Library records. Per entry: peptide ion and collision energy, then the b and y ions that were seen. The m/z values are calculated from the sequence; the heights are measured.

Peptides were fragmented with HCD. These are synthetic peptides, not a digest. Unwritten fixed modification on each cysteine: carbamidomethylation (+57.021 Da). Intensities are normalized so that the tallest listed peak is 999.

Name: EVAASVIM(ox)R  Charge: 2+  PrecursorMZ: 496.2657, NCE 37
175.1190, int 328 [y1]
229.1183, int 582 [b2]
267.6570, int 36 [y4^2]
300.1554, int 182 [b3]
311.1731, int 130 [y5^2]
322.1544, int 186 [y2]
435.2384, int 641 [y3]
534.3068, int 326 [y4]
621.3389, int 999 [y5]
692.3760, int 503 [y6]
763.4131, int 792 [y7]

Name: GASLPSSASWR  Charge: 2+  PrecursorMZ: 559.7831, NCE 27
129.0659, int 28 [b2]
175.1190, int 16 [y1]
216.0979, int 258 [b3]
329.1819, int 67 [b4]
347.1694, int 1 [y6^2]
361.1983, int 8 [y2]
395.6957, int 485 [y7^2]
426.2347, int 6 [b5]
448.2303, int 18 [y3]
452.2378, int 56 [y8^2]
495.7538, int 3 [y9^2]
513.2667, int 2 [b6]
519.2674, int 24 [y4]
531.2723, int 1 [y10^2]
600.2988, int 1 [b7]
606.2994, int 34 [y5]
693.3315, int 61 [y6]
758.3679, int 1 [b9]
790.3842, int 999 [y7]
903.4683, int 15 [y8]
990.5003, int 16 [y9]

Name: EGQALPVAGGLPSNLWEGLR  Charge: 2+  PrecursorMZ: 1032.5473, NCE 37
175.1190, int 150 [y1]
187.0713, int 22 [b2]
315.1299, int 476 [b3]
345.2245, int 285 [y3]
386.1670, int 333 [b4]
474.2671, int 59 [y4]
499.2511, int 55 [b5]
596.3038, int 19 [b6]
660.3464, int 95 [y5]
773.4304, int 48 [y6]
880.4523, int 19 [b10]
887.4734, int 33 [y7]
974.5054, int 34 [y8]
1071.5582, int 614 [y9]
1184.6422, int 61 [y10]
1241.6637, int 116 [y11]
1298.6852, int 356 [y12]
1369.7223, int 331 [y13]
1468.7906, int 68 [y14]
1565.8435, int 999 [y15]
1678.9275, int 18 [y16]